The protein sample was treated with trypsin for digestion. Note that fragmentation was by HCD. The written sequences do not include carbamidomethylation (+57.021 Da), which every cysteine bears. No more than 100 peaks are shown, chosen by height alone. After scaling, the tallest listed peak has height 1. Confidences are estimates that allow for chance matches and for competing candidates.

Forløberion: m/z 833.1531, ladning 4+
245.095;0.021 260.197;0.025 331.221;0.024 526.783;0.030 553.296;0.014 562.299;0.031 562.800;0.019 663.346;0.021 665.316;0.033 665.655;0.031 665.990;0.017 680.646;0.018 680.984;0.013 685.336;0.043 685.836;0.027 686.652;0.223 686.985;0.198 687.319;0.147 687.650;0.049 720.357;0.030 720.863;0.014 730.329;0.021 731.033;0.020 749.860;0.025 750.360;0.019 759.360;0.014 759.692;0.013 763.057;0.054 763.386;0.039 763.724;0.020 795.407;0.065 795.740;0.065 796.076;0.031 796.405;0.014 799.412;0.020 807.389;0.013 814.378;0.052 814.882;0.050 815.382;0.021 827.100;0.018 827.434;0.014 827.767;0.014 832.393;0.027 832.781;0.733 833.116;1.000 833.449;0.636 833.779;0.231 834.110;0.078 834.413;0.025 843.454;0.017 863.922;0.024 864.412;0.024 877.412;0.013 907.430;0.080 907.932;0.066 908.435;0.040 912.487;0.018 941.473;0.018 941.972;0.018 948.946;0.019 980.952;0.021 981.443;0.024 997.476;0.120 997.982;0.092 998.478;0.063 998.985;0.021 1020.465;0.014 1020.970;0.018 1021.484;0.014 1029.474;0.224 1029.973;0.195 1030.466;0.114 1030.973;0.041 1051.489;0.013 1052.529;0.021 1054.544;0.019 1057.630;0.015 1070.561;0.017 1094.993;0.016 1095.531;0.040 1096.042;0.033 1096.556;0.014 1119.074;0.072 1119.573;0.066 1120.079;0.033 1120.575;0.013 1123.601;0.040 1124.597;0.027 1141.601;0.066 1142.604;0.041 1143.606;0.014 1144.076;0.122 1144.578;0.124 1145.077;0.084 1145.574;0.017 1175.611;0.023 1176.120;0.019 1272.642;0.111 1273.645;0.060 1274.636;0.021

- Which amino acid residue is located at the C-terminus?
  R (arginine).

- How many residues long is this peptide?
  The peptide is 30 residues long.

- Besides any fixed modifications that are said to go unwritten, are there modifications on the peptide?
  Yes: oxidation on M14.

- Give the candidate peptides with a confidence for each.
  TSVVFHQLGTAMPM(ox)SVEEGPECQGPVVDRR
Assignment confidence: 99%

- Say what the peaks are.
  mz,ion
245.095,internal-PM(ox)
331.221,y2
526.783,b10-H2O(2+)
562.299,b11-H2O(2+)
562.800,b11-H2O(2+) 13C
685.336,y12(2+)
685.836,y12(2+) 13C
686.652,y18(3+)
686.985,y18(3+) 13C
687.319,y18(3+) 13C2
687.650,y18(3+) 13C3
730.329,y19(3+)
749.860,y13(2+)
750.360,y13(2+) 13C
799.412,b7
814.378,y14(2+)
814.882,y14(2+) 13C
815.382,y14(2+) 13C2
863.922,y15(2+)
907.430,y16(2+)
907.932,y16(2+) 13C
908.435,y16(2+) 13C2
912.487,b8
980.952,b18(2+)
997.476,y18-CH4SO(2+)
997.982,y18-CH4SO(2+) 13C
998.478,y18-CH4SO(2+) 13C2
998.985,y18-CH4SO(2+) 13C3
1020.465,y18-H2O(2+)
1020.970,y18-H2O(2+) 13C
1029.474,y18(2+)
1029.973,y18(2+) 13C
1030.466,y18(2+) 13C2
1030.973,y18(2+) 13C3
1070.561,b10
1094.993,y19(2+)
1123.601,b11-H2O
1124.597,b11-H2O 13C
1141.601,b11
1142.604,b11 13C
1143.606,b11 13C2
1272.642,b12
1273.645,b12 13C